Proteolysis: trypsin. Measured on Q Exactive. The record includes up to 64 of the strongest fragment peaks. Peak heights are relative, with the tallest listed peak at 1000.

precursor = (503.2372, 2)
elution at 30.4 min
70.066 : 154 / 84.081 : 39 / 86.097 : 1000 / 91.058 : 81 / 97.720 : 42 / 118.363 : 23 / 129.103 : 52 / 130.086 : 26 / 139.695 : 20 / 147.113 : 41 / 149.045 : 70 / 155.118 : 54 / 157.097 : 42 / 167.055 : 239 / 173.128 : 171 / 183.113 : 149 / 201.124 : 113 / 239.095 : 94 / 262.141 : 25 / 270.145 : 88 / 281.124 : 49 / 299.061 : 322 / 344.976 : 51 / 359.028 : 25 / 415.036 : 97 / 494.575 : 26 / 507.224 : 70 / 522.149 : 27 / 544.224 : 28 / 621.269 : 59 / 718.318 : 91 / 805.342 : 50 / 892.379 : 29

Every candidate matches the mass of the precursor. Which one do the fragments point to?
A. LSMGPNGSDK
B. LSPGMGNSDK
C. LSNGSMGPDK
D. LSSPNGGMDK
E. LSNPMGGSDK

Option D.

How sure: 99%
Interpreted peaks:
* 70.066 = imm(P)
* 84.081 = imm(K-17)
* 86.097 = imm(L/I)
* 129.103 = y1-18
* 130.086 = y1-17
* 147.113 = y1
* 173.128 = a2
* 183.113 = b2-18
* 201.124 = b2
* 262.141 = y2
* 270.145 = b3-18
* 507.224 = y5
* 621.269 = y6
* 718.318 = y7
* 805.342 = y8
* 892.379 = y9